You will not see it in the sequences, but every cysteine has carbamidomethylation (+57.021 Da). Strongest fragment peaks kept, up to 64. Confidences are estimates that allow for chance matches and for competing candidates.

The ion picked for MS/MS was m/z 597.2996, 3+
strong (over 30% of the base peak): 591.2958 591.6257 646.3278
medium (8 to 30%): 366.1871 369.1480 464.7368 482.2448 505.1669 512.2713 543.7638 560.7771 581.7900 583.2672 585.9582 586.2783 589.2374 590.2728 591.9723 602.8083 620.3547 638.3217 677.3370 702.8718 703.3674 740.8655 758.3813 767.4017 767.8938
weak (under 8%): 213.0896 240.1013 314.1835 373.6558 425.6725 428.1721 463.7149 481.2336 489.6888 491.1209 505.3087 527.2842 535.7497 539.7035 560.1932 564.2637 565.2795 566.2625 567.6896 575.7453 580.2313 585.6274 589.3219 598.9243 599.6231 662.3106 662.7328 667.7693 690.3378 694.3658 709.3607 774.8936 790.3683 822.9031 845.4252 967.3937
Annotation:
- 602.8083: y10 2+
- 646.3278: y11 2+ +S
- 702.8718: y12 2+ +L
- 586.2783: b5
- 366.1871: y6-NH3 2+
- 694.3658: y12-NH3 2+
- 758.3813: y13-NH3 2+
- 822.9031: y14-NH3 2+
- 240.1013: b2-H2O
- 481.2336: b4-H2O
- 463.7149: b8-NH3 2+
- 591.2958: prec-H2O 3+
- 591.6257: prec-NH3 3+
Proposed sequence: QEQLSNKDVENTKEK [tentative]

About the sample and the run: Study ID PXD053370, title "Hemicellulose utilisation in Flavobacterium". The sample analysed here came from Flavobacterium sp. F52. Experimental condition: strain: DSM2064 (UW101); material: whole cells; medium: minimal A medium with glucose. The proteins had been digested by trypsin. Instrument used: Orbitrap Fusion.